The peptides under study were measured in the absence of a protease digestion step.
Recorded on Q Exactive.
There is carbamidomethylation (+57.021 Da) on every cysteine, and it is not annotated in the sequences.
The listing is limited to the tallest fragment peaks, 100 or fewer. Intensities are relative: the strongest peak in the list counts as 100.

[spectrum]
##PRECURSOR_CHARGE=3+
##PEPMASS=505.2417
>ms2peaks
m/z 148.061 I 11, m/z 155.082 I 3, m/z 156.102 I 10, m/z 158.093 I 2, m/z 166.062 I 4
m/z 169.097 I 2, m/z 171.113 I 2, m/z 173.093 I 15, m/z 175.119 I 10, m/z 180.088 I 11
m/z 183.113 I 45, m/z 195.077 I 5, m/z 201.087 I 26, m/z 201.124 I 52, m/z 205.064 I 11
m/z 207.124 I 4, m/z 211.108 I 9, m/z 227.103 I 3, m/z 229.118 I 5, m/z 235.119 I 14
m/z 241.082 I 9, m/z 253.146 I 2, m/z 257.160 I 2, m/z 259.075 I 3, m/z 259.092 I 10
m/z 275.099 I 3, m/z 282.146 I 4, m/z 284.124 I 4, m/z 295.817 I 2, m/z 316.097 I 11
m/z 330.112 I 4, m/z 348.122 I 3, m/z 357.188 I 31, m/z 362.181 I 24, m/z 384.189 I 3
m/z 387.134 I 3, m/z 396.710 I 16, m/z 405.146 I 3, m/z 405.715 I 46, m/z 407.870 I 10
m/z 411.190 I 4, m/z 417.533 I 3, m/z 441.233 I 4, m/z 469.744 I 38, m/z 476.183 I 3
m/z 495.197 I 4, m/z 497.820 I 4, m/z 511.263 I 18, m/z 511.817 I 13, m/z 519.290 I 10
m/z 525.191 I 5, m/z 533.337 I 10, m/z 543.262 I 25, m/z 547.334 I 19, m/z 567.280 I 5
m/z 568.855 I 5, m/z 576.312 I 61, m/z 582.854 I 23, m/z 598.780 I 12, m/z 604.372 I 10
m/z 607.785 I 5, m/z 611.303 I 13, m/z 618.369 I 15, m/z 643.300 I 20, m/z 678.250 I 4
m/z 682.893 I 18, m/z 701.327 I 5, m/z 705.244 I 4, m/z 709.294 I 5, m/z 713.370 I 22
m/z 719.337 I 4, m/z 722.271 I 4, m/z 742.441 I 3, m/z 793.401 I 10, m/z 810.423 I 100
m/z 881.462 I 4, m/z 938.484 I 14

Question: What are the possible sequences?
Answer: EVAEM[Oxidation]GAPHGSASVR - 0.99

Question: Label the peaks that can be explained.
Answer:
y1-NH3: 158.093
internal AP: 169.097
internal VA: 171.113
internal AE-CO: 173.093
y1: 175.119
internal AE: 201.087
a2: 201.124
internal M[Oxidation]G: 205.064
internal PH-CO: 207.124
b2-H2O: 211.108
b2: 229.118
internal PH: 235.119
y2-NH3: 257.160
b3-H2O: 282.146
internal AEM[Oxidation]-H2O: 330.112
internal AEM[Oxidation]: 348.122
y7++: 357.188
y8-H2O++: 396.710
internal AEM[Oxidation]G: 405.146
y8++: 405.715
b4-H2O: 411.190
y9++: 441.233
y10++: 469.744
y11-CH4SO++: 511.263
y5: 519.290
y11++: 543.262
y6: 576.312
y12-H2O++: 598.780
y12++: 607.785
y13-CH4SO++: 611.303
y13++: 643.300
y7: 713.370
y8-NH3: 793.401
y8: 810.423
y9: 881.462
y10: 938.484

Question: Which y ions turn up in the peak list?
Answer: y1, y5, y6, y7, y8, y9, y10, y11, y12 and y13.

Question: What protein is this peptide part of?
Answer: Interferon-induced transmembrane protein 3 (Ifitm3, Q9CQW9, Mus musculus), residues 28 to 42.

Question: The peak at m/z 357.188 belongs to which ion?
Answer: Peak at m/z 357.188, assigned y7++: the last 7 residues (HGSASVR), charge 2+.

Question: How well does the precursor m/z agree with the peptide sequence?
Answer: Calculation gives m/z 505.2403, hence an error of +2.8 ppm.